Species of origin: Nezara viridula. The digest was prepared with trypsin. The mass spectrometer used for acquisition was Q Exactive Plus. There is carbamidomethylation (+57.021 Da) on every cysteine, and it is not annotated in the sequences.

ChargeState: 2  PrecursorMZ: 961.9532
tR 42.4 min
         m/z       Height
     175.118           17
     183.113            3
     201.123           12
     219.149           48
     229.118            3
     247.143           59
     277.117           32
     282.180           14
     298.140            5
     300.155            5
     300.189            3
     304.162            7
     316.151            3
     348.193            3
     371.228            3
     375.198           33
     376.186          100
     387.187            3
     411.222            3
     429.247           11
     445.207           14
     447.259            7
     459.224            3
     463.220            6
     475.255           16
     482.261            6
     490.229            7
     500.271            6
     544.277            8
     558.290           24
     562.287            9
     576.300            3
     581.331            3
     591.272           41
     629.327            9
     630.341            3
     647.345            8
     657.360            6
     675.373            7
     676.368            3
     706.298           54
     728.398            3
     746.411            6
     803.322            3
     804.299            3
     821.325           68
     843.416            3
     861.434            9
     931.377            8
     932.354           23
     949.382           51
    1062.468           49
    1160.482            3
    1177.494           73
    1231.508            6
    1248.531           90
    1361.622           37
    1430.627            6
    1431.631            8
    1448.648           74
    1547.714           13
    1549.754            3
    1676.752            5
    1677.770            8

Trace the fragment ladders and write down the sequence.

Precursor at m/z 961.9532 and 2+, hence neutral mass 1921.892 Da.

y ladder, read from the C-terminal end, beginning with water plus a proton (19.018):
y1 175.118: +156.100 = R
y2 304.162: +129.044 = E
y3 375.198: +71.036 = A
y4 490.229: +115.031 = D
y5 591.272: +101.043 = T
y6 706.298: +115.026 = D
y7 821.325: +115.027 = tentatively D
y8 949.382: +128.057 = Q
y9 1062.468: +113.086 = L/I
y10 1177.494: +115.026 = D
y11 1248.531: +71.037 = A
y12 1361.622: +113.091 = L/I
y13 1448.648: +87.026 = S
y14 1547.714: +99.066 = V
y15 1676.752: +129.038 = E
Last y ion to MH+: 246.15 = a gap (could be F + V, in either order)

The b-ion series, read from the N-terminus, with a start of 1.007 (one proton):
b2 247.143: +246.136 = a gap (could be F + V, in either order)
b3 376.186: +129.043 = E
b4 475.255: +99.069 = V
b5 562.287: +87.032 = S
b6 675.373: +113.086 = L/I
b7 746.411: +71.038 = A
b8 861.434: +115.023 = D

So far the sequence reads <246.136>EVSLADLQ<115.027>DTDAER, with masses in place of the unread parts. Each L may be isoleucine.

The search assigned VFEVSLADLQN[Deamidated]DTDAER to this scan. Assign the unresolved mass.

- VF: calculated 246.137, observed 246.136
- N[Deamidated]: calculated 115.027, observed 115.027
Its calculated mass is 1921.891 Da, and the precursor gives 1921.892.

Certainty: 0.99
Peaks accounted for: 175.118 = y_1; 183.113 = int. SL-H2O; 201.123 = int. SL; 219.149 = a_2; 229.118 = int. EV; 247.143 = b_2; 277.117 = int. FE; 282.180 = int. VSL-H2O; 298.140 = int. EVS-H2O; 300.155 = int. LAD; 300.189 = int. VSL; 304.162 = y_2; 316.151 = int. EVS; 348.193 = a_3; 371.228 = int. VSLA; 375.198 = y_3; 376.186 = b_3; 387.187 = int. SLAD; 447.259 = a_4; 463.220 = int. FEVS; 475.255 = b_4; 490.229 = y_4; 544.277 = b_5-H2O; 562.287 = b_5; 591.272 = y_5; 657.360 = b_6-H2O; 675.373 = b_6; 706.298 = y_6; 728.398 = b_7-H2O; 746.411 = b_7; 803.322 = y_7-H2O; 804.299 = y_7-NH3; 821.325 = y_7; 843.416 = b_8-H2O; 861.434 = b_8; 931.377 = y_8-H2O; 932.354 = y_8-NH3; 949.382 = y_8; 1062.468 = y_9; 1177.494 = y_10; 1231.508 = y_11-NH3; 1248.531 = y_11; 1361.622 = y_12; 1430.627 = y_13-H2O; 1431.631 = y_13-NH3; 1448.648 = y_13; 1547.714 = y_14; 1676.752 = y_15